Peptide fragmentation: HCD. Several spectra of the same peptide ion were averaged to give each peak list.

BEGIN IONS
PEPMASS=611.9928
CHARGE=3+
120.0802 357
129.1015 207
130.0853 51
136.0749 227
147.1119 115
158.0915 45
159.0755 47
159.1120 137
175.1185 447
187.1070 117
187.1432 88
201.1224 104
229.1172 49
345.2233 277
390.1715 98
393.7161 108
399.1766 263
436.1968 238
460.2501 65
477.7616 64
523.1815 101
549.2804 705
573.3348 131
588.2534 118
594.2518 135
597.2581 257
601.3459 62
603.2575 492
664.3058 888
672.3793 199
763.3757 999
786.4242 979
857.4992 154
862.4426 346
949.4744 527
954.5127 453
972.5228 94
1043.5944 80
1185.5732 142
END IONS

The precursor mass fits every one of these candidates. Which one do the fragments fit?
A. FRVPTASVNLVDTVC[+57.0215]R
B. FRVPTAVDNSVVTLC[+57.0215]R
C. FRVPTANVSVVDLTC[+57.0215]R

Candidate C.

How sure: 99%
Peaks accounted for:
mz,ion
175.1185,y1
436.1968,y3
549.2804,y4
664.3058,y5
763.3757,y6
862.4426,y7
949.4744,y8
601.3459,b5
672.3793,b6
786.4242,b7
393.7161,b7^2+
972.5228,b9
158.0915,y1-NH3
954.5127,b9-H2O
477.7616,b9-H2O^2+
159.1120,internal-VS-CO
187.1070,internal-VS
201.1224,internal-DL-CO
229.1172,internal-DL
120.0802,immonium F